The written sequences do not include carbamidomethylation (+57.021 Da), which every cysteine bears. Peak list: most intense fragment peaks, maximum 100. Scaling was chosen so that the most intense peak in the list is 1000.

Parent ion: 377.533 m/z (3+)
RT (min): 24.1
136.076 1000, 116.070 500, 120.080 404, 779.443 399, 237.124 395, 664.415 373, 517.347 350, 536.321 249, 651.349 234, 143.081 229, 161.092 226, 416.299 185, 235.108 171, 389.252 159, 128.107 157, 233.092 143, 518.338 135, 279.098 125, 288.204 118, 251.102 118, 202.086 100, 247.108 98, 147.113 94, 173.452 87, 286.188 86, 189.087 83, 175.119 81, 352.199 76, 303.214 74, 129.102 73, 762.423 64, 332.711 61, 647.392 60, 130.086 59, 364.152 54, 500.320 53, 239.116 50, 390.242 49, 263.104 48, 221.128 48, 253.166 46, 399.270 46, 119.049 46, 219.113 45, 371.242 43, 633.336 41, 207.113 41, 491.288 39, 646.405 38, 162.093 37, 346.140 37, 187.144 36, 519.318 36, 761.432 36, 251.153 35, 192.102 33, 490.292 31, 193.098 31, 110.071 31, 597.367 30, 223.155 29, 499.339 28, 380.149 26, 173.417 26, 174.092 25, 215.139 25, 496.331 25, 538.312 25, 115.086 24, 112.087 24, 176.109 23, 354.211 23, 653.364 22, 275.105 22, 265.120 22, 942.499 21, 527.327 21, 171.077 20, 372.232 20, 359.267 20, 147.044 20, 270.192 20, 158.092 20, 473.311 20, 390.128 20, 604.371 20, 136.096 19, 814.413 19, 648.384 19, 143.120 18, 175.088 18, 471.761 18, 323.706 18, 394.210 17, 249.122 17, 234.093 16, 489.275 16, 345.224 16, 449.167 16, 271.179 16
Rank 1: STYDFTLRK 99%
Modifications: none
Calculated mass: 1129.5768 Da
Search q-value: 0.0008
From protein: M42 glutamyl aminopeptidase (yhfE, D5RA41)
Observed mass: 1129.577 Da
Fragment annotation: 112.087 immonium R-NH3, 120.080 immonium F, 129.102 y1-H2O, 130.086 y1-NH3, 136.076 immonium Y, 147.113 y1, 161.092 a2, 171.077 b2-H2O, 187.144 int. TL-CO, 189.087 b2, 215.139 int. TL, 221.128 int. FT-CO, 235.108 int. DF-CO, 237.124 int. TY-CO, 247.108 int. TY-H2O, 249.122 int. FT, 251.102 int. YD-CO, 263.104 int. DF, 265.120 int. TY, 270.192 int. LR, 279.098 int. YD, 286.188 y2-NH3, 303.214 y2, 323.706 y5-H2O²⁺, 332.711 y5²⁺, 346.140 int. DFT-H2O, 364.152 int. DFT, 371.242 int. TLR, 380.149 int. TYD, 399.270 y3-NH3, 416.299 y3, 449.167 b4-H2O, 471.761 y7²⁺, 499.339 y4-H2O, 500.320 y4-NH3, 517.347 y4, 646.405 y5-H2O, 647.392 y5-NH3, 664.415 y5, 761.432 y6-H2O, 762.423 y6-NH3, 779.443 y6, 942.499 y7

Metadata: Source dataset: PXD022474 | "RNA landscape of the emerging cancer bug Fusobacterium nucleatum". Taxonomy: Fusobacterium nucleatum subsp. nucleatum ATCC 23726. Conditions of this sample: strain: ATCC 23726. Digestion: trypsin. Fragment spectra were generated by HCD and measured on Orbitrap Fusion.